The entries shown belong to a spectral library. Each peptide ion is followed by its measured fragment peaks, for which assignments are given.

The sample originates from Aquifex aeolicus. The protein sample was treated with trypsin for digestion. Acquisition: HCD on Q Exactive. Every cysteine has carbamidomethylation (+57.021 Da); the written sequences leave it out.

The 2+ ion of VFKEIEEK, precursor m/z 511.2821
[175.118,2.2]
[177.706,1.9]
[194.993,2.4]
[213.123,5.8]
[219.149,72.7] <a(2)+>
[219.166,1.3]
[240.134,7.4]
[243.134,2.6] <int(EI)>
[247.144,13.5] <b(2)+>
[258.145,21.8] <y(2)-H2O+>
[259.091,2.3] <int(EE)>
[259.145,3.4]
[276.151,20.7] <y(2)+>
[352.159,2.2]
[371.229,2.2] <int(KEI)>
[372.175,3.2] <int(EIE)>
[379.699,5.7] <y(6)-NH3++>
[387.189,9.9] <y(3)-H2O+>
[388.213,25.2] <y(6)++>
[405.202,9.5] <y(3)+>
[440.742,2.6]
[441.243,3.3]
[461.747,45.1] <y(7)++>
[482.262,4.5]
[483.259,2.9]
[486.268,3.3] <b(4)-H2O+>
[500.272,8.3] <y(4)-H2O+>
[501.214,3.1]
[502.279,2.3] <precursor-H2O++>
[504.281,5.5] <b(4)+>
[518.284,18.9] <y(4)+>
[564.280,2.1]
[565.286,3.2]
[629.315,15.9] <y(5)-H2O+>
[647.326,55.5] <y(5)+>
[662.513,2.3]
[732.366,3.4]
[733.368,6.4]
[739.403,3.2]
[746.406,6.3] <b(6)+>
[748.365,2.4]
[757.408,6.5] <y(6)-H2O+>
[758.392,4.2] <y(6)-NH3+>
[775.420,100.0] <y(6)+>
[829.432,2.6]
[830.419,5.4]
[875.448,4.2] <b(7)+>
[904.475,3.1] <y(7)-H2O+>
[922.486,35.8] <y(7)+>
Estimated confidence: 0.99

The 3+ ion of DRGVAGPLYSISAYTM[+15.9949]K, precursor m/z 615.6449
[173.092,10.1]
[173.128,17.4] <int(SI-CO)>
[183.149,6.6]
[199.469,5.1]
[201.124,10.9] <int(SI)>
[215.138,9.2]
[216.188,6.6]
[230.149,5.8] <y(2)-CH4SO+>
[233.092,9.7] <int(YS-H2O)>
[244.165,10.6]
[251.103,10.0] <int(YS)>
[275.080,8.9]
[294.148,17.5] <y(2)+>
[313.176,8.9]
[327.172,34.0] <b(7)++>
[370.213,9.9]
[383.713,12.1] <b(8)++>
[387.213,5.2]
[395.197,18.0] <y(3)+>
[400.231,6.9]
[494.256,8.0]
[508.759,6.7] <b(10)++>
[514.302,8.0]
[528.253,5.7]
[533.642,7.7]
[537.314,9.6]
[551.349,6.6]
[556.284,76.9] <b(6)+>
[558.260,20.2] <y(4)+>
[565.294,10.2] <y(5)-CH4SO+>
[602.397,6.6]
[629.296,19.6] <y(5)+>
[652.325,42.7]
[658.314,18.9]
[669.340,6.2]
[683.357,9.2]
[715.378,6.4]
[716.325,60.7] <y(6)+>
[738.430,30.0] <a(8)+>
[739.894,7.1]
[765.418,11.3] <y(7)-CH4SO+>
[766.419,100.0] <b(8)+>
[771.404,8.4]
[787.421,9.3]
[809.405,11.8]
[815.413,8.0]
[829.410,17.3] <y(7)+>
[852.438,8.8]
[853.451,9.0]
[865.969,6.3]
[884.475,7.4]
[901.481,8.4]
[916.442,24.3] <y(8)+>
[917.457,18.3]
[917.932,6.1]
[929.485,9.8] <b(9)+>
[930.482,12.3]
[956.477,12.1]
[959.483,8.6]
[988.513,7.8]
[998.507,29.0] <b(10)-H2O+>
[1016.494,26.5]
[1079.508,10.5] <y(9)+>
[1717.734,6.2]
Estimated confidence: 0.99

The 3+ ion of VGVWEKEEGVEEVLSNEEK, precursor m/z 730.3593
[157.097,16.2] <b(2)+>
[159.091,15.7] <Imm-W>
[175.119,5.9]
[185.165,7.2]
[201.123,10.2] <int(LS)>
[203.102,7.9] <y(3)++>
[211.144,8.6]
[219.149,8.7]
[231.098,18.9] <int(EE-CO)>
[240.134,6.0]
[241.081,7.7] <int(EE-H2O)>
[247.144,13.9]
[250.118,14.6]
[256.166,13.3] <b(3)+>
[258.144,6.4] <y(2)-H2O+>
[259.092,14.0] <int(EE)>
[276.156,8.9] <y(2)+>
[322.188,6.8]
[358.161,9.9] <int(VEE)>
[387.188,9.7] <y(3)-H2O+>
[442.243,8.5] <b(4)+>
[507.750,6.6] <b(9)++>
[508.247,6.9] <b(9)++ isotope>
[519.245,19.1] <y(4)+>
[543.286,19.0]
[557.283,5.7] <b(10)++>
[571.289,10.0] <b(5)+>
[584.312,13.2]
[606.272,75.7] <y(5)+>
[621.802,8.5] <b(11)++>
[622.311,6.9]
[672.325,12.8] <y(12)-H2O++>
[686.326,12.1] <b(12)++>
[702.318,7.8] <y(6)-NH3+>
[719.357,100.0] <y(6)+>
[759.329,8.8]
[790.405,5.6]
[800.422,5.8] <y(7)-H2O+>
[801.370,14.1] <y(14)-NH3++>
[809.896,10.3] <y(14)++>
[818.424,39.7] <y(7)+>
[829.375,5.8]
[858.395,8.5]
[929.455,9.8] <y(8)-H2O+>
[947.464,31.9] <y(8)+>
[957.465,12.6] <b(8)+>
[958.951,6.0] <y(16)-NH3++>
[967.457,15.3] <y(16)++>
[986.522,11.3]
[996.482,8.8] <b(9)-H2O+>
[1014.489,29.6] <b(9)+>
[1043.535,5.7]
[1045.503,11.4] <y(18)++>
[1076.505,32.0] <y(9)+>
[1100.558,17.7]
[1113.549,20.3] <b(10)+>
[1116.496,7.0]
[1182.586,7.2]
[1213.659,6.5]
[1232.593,7.4] <y(11)+>
[1242.603,5.7] <b(11)+>
[1371.639,8.4] <b(12)+>
[1490.699,8.3] <y(13)+>
[1952.327,5.4]
Estimated confidence: 0.99

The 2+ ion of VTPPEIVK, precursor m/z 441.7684
[155.118,3.5]
[169.134,3.2]
[171.112,6.2]
[173.128,46.9] <a(2)+>
[175.119,6.4]
[181.061,2.8]
[181.097,2.9]
[193.098,5.2]
[197.128,2.7]
[199.070,2.7]
[199.108,8.6]
[199.181,2.5]
[201.123,23.3] <b(2)+>
[209.091,4.2]
[226.155,13.1]
[227.102,4.3]
[232.418,1.9]
[233.165,2.8]
[244.140,4.5]
[244.165,100.0]
[246.180,2.4] <y(2)+>
[324.155,6.5] <int(PPE)>
[333.196,2.0] <y(6)-NH3++>
[340.186,3.6] <int(PEI)>
[341.710,58.6] <y(6)++>
[345.212,8.0]
[355.124,3.6]
[355.197,32.7]
[359.263,2.8] <y(3)+>
[398.239,7.5]
[406.248,2.6]
[409.245,2.6]
[423.930,2.3]
[424.255,69.9]
[428.261,7.7]
[437.241,13.4] <int(PPEI)>
[439.253,4.4] <int(PEIV)>
[481.453,2.5]
[485.311,2.2]
[488.307,2.4] <y(4)+>
[503.294,7.9]
[508.309,4.5]
[510.210,2.5]
[536.308,15.0] <int(PPEIV)>
[540.322,3.2]
[549.339,2.6]
[554.318,7.1]
[572.794,5.2]
[585.359,35.0] <y(5)+>
[607.286,2.9]
[624.310,4.3]
[652.818,2.2]
[664.404,2.4] <y(6)-H2O+>
[682.413,94.2] <y(6)+>
[684.404,2.5]
[699.411,4.7]
[741.316,2.5]
[783.463,4.9] <y(7)+>
[793.448,2.0]
[917.302,2.2]
Estimated confidence: 0.99